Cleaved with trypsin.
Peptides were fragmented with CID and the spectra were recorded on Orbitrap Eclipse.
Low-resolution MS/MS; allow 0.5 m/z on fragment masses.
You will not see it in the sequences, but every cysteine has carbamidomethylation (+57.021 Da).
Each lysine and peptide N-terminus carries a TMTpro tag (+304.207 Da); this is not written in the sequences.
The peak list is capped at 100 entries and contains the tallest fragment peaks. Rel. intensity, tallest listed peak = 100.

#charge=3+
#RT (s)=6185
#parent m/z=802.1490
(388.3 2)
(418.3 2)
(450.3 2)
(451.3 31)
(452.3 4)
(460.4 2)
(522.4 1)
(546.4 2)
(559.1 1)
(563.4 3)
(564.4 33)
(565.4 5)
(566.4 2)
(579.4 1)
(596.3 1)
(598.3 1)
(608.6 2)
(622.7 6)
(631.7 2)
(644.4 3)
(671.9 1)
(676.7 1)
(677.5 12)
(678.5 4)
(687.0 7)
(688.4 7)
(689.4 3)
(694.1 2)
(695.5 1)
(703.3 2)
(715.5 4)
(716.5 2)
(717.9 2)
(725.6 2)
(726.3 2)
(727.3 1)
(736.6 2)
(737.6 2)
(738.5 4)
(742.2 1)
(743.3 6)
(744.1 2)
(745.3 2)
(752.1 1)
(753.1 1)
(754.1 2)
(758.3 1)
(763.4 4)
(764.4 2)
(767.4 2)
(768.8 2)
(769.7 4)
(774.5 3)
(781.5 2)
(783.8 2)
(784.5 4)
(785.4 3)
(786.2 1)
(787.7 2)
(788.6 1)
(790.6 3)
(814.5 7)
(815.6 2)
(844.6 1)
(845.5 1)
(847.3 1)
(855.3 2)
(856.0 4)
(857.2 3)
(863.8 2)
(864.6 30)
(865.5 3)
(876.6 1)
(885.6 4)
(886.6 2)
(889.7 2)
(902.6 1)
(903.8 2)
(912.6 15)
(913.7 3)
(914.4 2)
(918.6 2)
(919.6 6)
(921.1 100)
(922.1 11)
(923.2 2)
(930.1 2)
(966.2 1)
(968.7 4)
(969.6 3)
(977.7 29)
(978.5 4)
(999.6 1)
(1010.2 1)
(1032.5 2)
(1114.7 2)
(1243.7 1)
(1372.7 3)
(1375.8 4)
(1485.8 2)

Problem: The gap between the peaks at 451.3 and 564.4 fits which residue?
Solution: The spacing comes out at 113.1. That corresponds to leucine or isoleucine (L/I), residue mass 113.1.

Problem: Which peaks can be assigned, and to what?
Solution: 451.3 -> y1 +K, 564.4 -> y2 +L, 677.5 -> y3 +L, 919.6 -> y5 +NQ, 644.4 -> b3 +ILL, 715.5 -> b4 +A, 814.5 -> b5 +V, 885.6 -> b6 +A, 1114.7 -> b8 +ND, 1372.7 -> b10 +EE, 687.0 -> b10++, 1485.8 -> b11 +L, 864.6 -> b13++ +NQ, 921.1 -> b14++ +L, 977.7 -> b15++ +L, 546.4 -> y2-H2O, 452.3 -> y1 M+1, 565.4 -> y2 M+1, 678.5 -> y3 M+1, 716.5 -> b4 M+1, 815.6 -> b5 M+1, 886.6 -> b6 M+1

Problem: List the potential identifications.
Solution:
1. ILLAVANDEELNQLLK: 0.99

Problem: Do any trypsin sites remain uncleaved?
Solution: No site was missed.